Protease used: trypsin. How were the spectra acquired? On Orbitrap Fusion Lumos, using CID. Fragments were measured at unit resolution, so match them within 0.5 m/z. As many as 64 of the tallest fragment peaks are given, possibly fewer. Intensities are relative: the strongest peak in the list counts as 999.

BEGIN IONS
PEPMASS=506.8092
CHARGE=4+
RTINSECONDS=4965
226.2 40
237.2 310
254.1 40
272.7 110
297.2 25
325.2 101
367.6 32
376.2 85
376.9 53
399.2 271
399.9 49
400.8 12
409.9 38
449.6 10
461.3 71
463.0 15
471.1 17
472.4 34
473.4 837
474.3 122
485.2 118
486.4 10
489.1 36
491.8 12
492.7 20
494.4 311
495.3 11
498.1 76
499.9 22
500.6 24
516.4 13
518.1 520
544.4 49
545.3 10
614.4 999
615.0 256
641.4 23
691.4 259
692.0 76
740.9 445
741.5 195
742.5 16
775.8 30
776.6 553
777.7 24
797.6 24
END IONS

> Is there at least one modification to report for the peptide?
Yes, list a TMT 6/10/11-plex tag on the N-terminus, a TMT 6/10/11-plex tag on K1 and a TMT 6/10/11-plex tag on K12.

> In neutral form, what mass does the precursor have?
The neutral mass is 2023.208 Da, from (m/z − 1.00728) × 4.

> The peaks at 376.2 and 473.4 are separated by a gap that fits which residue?
Gap of 97.2 observed, consistent with residue mass 97.1 for proline (P).

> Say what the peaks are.
376.2 is y1; 473.4 is y2; 237.2 is y2++; 544.4 is y3; 272.7 is y3++; 797.6 is y6; 399.2 is y6++; 614.4 is b6++; 691.4 is b8++; 740.9 is b9++; 776.6 is b10++; 474.3 is y2 isotope; 545.3 is y3 isotope

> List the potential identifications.
(+229.16)-K(+229.16)EEWPVPGVAPK(+229.16) - confident, 99%